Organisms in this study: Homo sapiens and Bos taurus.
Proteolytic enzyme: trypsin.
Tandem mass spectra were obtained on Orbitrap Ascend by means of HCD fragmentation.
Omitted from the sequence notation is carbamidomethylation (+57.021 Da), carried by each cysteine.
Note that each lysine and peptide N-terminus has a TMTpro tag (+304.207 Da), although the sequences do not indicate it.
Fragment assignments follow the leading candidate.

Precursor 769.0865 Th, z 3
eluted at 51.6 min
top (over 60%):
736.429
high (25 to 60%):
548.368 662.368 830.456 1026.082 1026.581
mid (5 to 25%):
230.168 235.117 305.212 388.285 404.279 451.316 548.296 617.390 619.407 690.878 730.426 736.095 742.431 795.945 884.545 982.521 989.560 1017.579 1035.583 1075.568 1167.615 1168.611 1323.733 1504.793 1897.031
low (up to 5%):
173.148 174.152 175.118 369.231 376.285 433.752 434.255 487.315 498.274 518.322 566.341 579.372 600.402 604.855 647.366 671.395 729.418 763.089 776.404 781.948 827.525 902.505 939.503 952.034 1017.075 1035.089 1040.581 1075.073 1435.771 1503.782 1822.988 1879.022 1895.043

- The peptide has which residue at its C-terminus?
  K, that is, lysine.

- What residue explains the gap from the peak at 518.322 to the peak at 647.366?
  That is a gap of 129.044, so it matches glutamate (E) (residue mass 129.043).

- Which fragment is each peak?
  cleaved tag (305.212); a1 (376.285); b1 (404.279); y1 (451.316); b2 (518.322); y2 (548.368); b5^2 (604.855); y3-H3PO4 (617.390); b3 (647.366); b6^2 (662.368); b7^2 (690.878); precursor-H3PO4^3 (736.429); precursor-H2O^3 (763.089); b4 (776.404); b9^2 (795.945); y5-H3PO4 (827.525); b10-H3PO4^2 (830.456); y6-H3PO4 (884.545); y11-H3PO4^2 (902.505); y6 (982.521); b6 (1323.733)

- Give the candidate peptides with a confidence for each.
    VNEEKDGPIS[Phospho]PK (99%)

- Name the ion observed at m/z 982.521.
  m/z 982.521 is due to y6, that is, the last 6 residues (GPISPK), charge 1+.

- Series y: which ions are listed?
  y1, y2 and y6.

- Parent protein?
  PH-interacting protein (PHIP, Q8WWQ0, Homo sapiens), residues 902 to 913.

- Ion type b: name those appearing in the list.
  b1, b2, b3, b4, b5, b6, b7 and b9.